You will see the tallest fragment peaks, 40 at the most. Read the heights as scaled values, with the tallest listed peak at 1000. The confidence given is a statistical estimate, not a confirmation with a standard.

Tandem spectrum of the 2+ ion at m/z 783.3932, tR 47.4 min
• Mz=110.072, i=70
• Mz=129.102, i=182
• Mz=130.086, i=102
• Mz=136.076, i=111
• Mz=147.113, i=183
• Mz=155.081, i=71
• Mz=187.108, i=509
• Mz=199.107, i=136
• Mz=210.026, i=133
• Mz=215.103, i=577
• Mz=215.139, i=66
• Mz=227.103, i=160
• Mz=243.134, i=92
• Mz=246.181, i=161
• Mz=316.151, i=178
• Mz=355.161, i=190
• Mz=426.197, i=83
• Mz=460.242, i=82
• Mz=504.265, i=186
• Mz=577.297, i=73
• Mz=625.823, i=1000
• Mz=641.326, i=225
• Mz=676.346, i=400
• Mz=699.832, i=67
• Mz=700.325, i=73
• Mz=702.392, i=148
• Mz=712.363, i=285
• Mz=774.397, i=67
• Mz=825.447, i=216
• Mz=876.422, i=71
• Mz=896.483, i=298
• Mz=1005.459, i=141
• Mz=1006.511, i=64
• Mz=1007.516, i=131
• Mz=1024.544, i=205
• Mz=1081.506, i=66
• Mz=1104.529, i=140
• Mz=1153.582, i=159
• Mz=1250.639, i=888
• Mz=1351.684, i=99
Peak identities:
m/z 147.113: y1 +K
m/z 246.181: y2 +V
m/z 504.265: y4 +EE
m/z 641.326: y5 +H
m/z 712.363: y6 +A
m/z 825.447: y7 +L
m/z 896.483: y8 +A
m/z 1024.544: y9 +Q
m/z 1153.582: y10 +E
m/z 577.297: y10(2+)
m/z 1250.639: y11 +P
m/z 625.823: y11(2+)
m/z 1351.684: y12 +T
m/z 676.346: y12(2+)
m/z 215.103: b2 +DV
m/z 316.151: b3 +T
m/z 129.102: y1-H2O
m/z 130.086: y1-NH3
m/z 1007.516: y9-NH3
m/z 187.108: a2
m/z 199.107: int(TP)
m/z 227.103: int(PE)
m/z 355.161: int(PEQ)
m/z 426.197: int(PEQA)
m/z 110.072: imm. H
Possible peptides: {"DVTPEQALAHEEVK": "99%"}
Formula: C67H108N18O25
Theoretical neutral mass: 1564.7733 Da
Matched intensity: 83%
Cleavages seen: 11 of 13
Protein match: Ras GTPase-activating-like protein IQGAP1 (IQGAP1, P46940)

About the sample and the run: Species of origin: Homo sapiens. Sample details: material: lung tissue; clinical group: lung adenocarcinoma tumor; method: nanoLC-MS/MS, Q Exactive Plus, data-dependent, label-free. Peptide fragmentation: HCD.